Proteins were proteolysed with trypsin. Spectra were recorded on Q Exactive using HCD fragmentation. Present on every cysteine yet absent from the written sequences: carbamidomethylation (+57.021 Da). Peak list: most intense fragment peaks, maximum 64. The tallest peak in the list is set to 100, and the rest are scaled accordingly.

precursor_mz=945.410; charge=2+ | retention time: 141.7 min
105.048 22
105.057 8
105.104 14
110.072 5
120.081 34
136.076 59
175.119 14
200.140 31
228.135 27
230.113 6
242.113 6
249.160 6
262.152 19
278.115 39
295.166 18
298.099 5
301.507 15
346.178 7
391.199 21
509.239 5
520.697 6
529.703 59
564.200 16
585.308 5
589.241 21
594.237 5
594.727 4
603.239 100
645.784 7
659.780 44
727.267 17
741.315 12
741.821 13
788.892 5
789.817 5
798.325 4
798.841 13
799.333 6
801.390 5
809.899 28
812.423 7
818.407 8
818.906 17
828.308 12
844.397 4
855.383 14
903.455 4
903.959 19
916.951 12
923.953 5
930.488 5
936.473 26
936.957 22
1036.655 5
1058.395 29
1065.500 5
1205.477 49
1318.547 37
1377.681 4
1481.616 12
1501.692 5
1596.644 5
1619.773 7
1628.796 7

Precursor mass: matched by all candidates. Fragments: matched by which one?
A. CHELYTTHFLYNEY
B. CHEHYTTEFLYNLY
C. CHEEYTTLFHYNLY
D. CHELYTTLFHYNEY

B = CHEHYTTEFLYNLY. Counting the matched b and y ions gives 1 for A, 14 for B, 7 for C and 1 for D.

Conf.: confident
Annotation:
| m/z | ion |
|---|---|
| 110.072 | imm. H |
| 120.081 | imm. F |
| 136.076 | imm. Y |
| 200.140 | int. NL-CO |
| 228.135 | int. NL |
| 278.115 | int. YN |
| 295.166 | y2 |
| 298.099 | b2 |
| 391.199 | y3-H2O |
| 520.697 | b8-H2O++ |
| 529.703 | b8++ |
| 564.200 | b4 |
| 594.237 | b9-H2O++ |
| 603.239 | b9++ |
| 659.780 | b10++ |
| 727.267 | b5 |
| 741.315 | b11++ |
| 741.821 | b11++ iso1 |
| 789.817 | b12-NH3++ |
| 798.325 | b12++ |
| 828.308 | b6 |
| 1058.395 | b8 |
| 1205.477 | b9 |
| 1318.547 | b10 |
| 1481.616 | b11 |